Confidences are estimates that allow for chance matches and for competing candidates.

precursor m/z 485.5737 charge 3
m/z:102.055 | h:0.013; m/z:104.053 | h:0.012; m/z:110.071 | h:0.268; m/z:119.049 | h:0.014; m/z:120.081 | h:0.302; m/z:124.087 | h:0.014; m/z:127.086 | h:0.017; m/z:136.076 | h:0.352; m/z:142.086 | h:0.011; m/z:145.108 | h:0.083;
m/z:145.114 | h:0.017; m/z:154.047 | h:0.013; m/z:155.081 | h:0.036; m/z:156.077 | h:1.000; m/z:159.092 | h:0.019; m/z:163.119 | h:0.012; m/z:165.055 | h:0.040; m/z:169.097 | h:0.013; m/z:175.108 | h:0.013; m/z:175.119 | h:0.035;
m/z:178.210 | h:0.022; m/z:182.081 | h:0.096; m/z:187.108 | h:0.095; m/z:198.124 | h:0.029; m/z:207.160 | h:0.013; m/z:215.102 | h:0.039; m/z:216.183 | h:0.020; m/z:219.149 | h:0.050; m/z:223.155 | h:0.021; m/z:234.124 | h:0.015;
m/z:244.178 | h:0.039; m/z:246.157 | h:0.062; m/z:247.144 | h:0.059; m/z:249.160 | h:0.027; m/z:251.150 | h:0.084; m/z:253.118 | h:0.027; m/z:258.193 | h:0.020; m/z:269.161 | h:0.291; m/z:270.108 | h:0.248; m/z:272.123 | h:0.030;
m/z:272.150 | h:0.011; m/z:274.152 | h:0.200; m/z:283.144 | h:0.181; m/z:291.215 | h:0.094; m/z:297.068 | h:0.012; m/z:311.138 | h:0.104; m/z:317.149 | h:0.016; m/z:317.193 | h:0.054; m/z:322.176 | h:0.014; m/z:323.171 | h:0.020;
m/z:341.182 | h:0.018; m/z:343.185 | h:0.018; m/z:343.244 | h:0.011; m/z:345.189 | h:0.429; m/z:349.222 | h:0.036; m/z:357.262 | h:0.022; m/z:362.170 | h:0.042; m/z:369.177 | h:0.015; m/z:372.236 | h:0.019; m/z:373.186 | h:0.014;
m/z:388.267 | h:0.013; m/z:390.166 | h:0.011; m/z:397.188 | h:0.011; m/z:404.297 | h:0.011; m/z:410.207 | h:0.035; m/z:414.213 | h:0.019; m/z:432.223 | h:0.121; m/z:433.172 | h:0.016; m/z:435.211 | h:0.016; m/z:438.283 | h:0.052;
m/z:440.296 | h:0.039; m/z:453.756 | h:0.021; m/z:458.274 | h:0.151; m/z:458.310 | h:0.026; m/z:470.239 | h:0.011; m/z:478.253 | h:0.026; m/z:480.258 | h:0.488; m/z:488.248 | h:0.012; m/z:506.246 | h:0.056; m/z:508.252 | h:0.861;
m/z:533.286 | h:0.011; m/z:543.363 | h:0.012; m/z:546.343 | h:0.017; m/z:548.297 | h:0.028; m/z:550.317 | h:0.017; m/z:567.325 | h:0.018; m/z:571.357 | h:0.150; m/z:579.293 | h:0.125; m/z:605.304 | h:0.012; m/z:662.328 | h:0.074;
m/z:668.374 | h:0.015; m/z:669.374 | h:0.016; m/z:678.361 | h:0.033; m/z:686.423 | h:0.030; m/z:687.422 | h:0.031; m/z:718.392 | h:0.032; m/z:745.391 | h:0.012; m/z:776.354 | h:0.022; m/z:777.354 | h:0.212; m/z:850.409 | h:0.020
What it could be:
- [iTRAQ4plex]-EAYPGDVFYLH (99%)
Mods: an iTRAQ 4-plex tag on the N-terminus
Elemental formula: C67[13C]3H95N14[15N]O19
Precursor mass error: -0.5 ppm
Explained intensity: 78%
Bonds covered: 10 of 10
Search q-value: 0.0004
Neutral mass: 1453.699 Da
Termini: one end was not made by the enzyme
Order not shown by the fragments: none
Assignments: 156.08 [y1+]; 269.16 [y2+]; 432.22 [y3+]; 579.29 [y4+]; 678.36 [y5+]; 850.41 [y7+]; 274.15 [b1+]; 345.19 [b2+]; 508.25 [b3+]; 605.30 [b4+]; 662.33 [b5+]; 777.35 [b6+]; 251.15 [y2-H2O+]; 414.21 [y3-H2O+]; 246.16 [a1+]; 317.19 [a2+]; 480.26 [a3+]; 127.09 [int. PG-CO]; 155.08 [int. PG]; 187.11 [int. DV-CO]; 215.10 [int. DV]; 219.15 [int. VF-CO]; 247.14 [int. VF]; 270.11 [int. PGD]; 272.12 [int. GDV]; 283.14 [int. FY-CO]; 311.14 [int. FY]; 362.17 [int. DVF]; 369.18 [int. PGDV]; 410.21 [int. VFY]; 433.17 [int. YPGD]; 102.06 [imm. E]; 110.07 [imm. H]; 120.08 [imm. F]; 136.08 [imm. Y]; 145.11 [cleaved tag]

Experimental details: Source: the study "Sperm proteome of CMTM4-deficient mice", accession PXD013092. Sample from Mus musculus. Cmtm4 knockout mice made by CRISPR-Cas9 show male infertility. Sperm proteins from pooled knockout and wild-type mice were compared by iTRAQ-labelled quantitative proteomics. Sample conditions: material: sperm; itraq mix: Cmtm4 knockout and wild type. Proteolysis: trypsin. Instrument for these spectra: Q Exactive.